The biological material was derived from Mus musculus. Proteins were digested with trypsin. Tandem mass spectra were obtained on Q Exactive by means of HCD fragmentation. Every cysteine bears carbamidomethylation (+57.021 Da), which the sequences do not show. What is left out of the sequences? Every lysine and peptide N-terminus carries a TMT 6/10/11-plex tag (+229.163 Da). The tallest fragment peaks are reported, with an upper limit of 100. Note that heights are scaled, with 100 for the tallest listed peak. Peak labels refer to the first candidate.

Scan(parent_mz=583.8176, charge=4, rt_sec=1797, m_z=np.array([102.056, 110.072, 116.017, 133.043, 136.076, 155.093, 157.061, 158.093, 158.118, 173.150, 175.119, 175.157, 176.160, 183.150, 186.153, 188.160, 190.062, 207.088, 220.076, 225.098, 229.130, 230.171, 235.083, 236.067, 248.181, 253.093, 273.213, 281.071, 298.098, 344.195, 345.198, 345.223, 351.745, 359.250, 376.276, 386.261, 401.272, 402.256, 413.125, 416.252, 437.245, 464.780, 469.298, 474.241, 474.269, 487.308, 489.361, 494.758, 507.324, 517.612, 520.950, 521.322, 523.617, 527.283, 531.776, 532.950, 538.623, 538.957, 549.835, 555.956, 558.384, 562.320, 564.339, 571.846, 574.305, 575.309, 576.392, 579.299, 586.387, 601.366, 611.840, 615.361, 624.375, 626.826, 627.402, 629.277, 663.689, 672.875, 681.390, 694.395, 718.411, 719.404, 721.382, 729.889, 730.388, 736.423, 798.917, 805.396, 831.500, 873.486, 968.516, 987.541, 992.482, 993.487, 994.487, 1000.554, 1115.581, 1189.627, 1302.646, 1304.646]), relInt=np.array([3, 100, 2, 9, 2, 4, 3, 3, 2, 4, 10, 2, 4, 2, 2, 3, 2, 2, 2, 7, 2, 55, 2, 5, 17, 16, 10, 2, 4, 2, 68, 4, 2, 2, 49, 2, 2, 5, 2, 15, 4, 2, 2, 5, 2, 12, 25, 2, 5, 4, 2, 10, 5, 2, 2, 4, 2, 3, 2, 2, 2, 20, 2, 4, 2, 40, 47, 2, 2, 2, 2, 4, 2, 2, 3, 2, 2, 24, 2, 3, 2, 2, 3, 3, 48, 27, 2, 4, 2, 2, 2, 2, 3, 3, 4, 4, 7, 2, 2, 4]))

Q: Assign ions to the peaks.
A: y1 +K (376.276) | y2 +L (489.361) | y3 +S (576.392) | y4 +C (736.423) | y5 +H (873.486) | y5^2 (437.245) | y6^2 +D (494.758) | b1 +N(+0.98) (345.198) | b2 +E (474.241) | b3 +K (831.500) | b3^2 (416.252) | b4^2 +P (464.780) | b5^2 +L (521.322) | b6^2 +T (571.846) | b7^2 +S (615.361) | b8^2 +D (672.875) | b9^2 +D (730.388) | b10^2 +H (798.917) | b10^3 (532.950) | y1-NH3 (359.250) | y3-H2O (558.384) | y4-H2O (718.411) | b9-H2O^2 (721.382) | internal DH-CO (225.098) | internal DH (253.093) | internal HC (298.098) | internal DHC (413.125) | internal EK-H2O (469.298) | internal EK (487.308) | internal PLTSDD (629.277) | E immonium (102.056) | H immonium (110.072) | C(cam) immonium (133.043) | whole tag (230.171)

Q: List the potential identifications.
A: N(+0.98)EKPLTSDDHCSLK
Probability: 0.99
Could also be: n/a

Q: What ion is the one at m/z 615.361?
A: m/z 615.361, ion b7^2, the first 7 residues (NEKPLTS), charge 2+.

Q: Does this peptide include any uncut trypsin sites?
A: No.

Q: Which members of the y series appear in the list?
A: y1, y2, y3, y4, y5 and y6.